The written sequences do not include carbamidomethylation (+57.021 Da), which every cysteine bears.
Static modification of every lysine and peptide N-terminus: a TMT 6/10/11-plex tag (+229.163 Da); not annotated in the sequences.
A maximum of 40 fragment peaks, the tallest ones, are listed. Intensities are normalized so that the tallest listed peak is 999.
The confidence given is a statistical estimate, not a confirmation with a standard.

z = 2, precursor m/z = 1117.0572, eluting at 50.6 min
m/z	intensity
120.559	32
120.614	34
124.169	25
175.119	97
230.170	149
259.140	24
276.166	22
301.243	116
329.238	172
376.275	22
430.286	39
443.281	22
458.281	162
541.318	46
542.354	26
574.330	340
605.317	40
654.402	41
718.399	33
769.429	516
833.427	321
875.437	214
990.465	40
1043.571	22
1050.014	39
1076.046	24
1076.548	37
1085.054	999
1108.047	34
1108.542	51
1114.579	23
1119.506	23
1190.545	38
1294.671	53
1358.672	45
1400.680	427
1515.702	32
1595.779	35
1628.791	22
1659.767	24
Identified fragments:
- 175.119: y1
- 276.166: y2
- 574.330: y5
- 875.437: y7
- 990.465: y8
- 1119.506: y9
- 1190.545: y10
- 1400.680: y12
- 1515.702: y13
- 1628.791: y14
- 329.238: b1
- 458.281: b2
- 605.317: b3
- 718.399: b4
- 833.427: b5
- 1043.571: b7
- 1358.672: b10
- 1659.767: b12
- 259.140: y2-17
- 541.318: b3-64
- 654.402: b4-64
- 769.429: b5-64
- 1294.671: b10-64
- 1595.779: b12-64
- 301.243: a1
- 430.286: a2
- 1085.054: prec-64(2+)
- 1108.047: prec-18(2+)
- 1108.542: prec-17(2+)
- 230.170: whole tag
Best candidate: VEM[+15.9949]LDPLAEDWDANLTR
Estimated confidence: very high, 99%
Close rivals: none
PTMs: oxidation on M3
Order not fixed by the main ion series: P6-L7, W11-D12, A13-L15

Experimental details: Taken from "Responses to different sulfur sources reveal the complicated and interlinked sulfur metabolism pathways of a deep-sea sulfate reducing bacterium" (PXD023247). The sample was prepared from Oceanidesulfovibrio marinus. Recorded for this sample: run type: fraction series; strain: CS1; material: cells. The digestion used trypsin. Acquired on Q Exactive Plus with HCD.